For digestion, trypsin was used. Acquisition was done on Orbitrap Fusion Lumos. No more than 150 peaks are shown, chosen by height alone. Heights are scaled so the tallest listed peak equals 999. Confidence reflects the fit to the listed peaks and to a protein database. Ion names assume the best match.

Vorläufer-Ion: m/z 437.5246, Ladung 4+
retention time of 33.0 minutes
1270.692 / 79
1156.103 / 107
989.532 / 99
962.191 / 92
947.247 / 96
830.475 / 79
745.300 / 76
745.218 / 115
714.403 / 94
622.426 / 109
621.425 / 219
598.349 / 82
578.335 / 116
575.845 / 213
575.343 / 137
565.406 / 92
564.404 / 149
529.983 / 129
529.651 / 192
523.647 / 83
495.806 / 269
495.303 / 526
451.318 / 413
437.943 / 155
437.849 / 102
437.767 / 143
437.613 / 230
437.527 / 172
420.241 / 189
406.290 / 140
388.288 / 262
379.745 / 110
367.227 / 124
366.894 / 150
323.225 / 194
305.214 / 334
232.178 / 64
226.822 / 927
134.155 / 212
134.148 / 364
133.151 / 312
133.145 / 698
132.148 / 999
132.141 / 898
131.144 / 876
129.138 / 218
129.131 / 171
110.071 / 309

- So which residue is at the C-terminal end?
  Lysine, symbol K.

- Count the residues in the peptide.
  7 amino acid residues.

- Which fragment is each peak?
  m/z 132.148: reporter ion
m/z 132.141: reporter ion
m/z 131.144: reporter ion
m/z 133.145: reporter ion
m/z 495.303: b(3)++
m/z 451.318: y(1)
m/z 134.148: reporter ion
m/z 305.214: whole tag
m/z 133.151: reporter ion
m/z 110.071: immonium H
m/z 495.806: b(3)++ 13C
m/z 621.425: y(3)
m/z 129.138: reporter ion
m/z 134.155: reporter ion
m/z 420.241: b(1)
m/z 437.527: precursor++++
m/z 129.131: reporter ion
m/z 564.404: y(2)
m/z 379.745: y(4)++
m/z 622.426: y(3) 13C
m/z 565.406: y(2) 13C

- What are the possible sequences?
  (+304.21)-DHK(+304.21)HGLK(+304.21)
Estimated confidence: 99%

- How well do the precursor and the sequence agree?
  The error is -1.7 ppm relative to the theoretical m/z of 437.5253.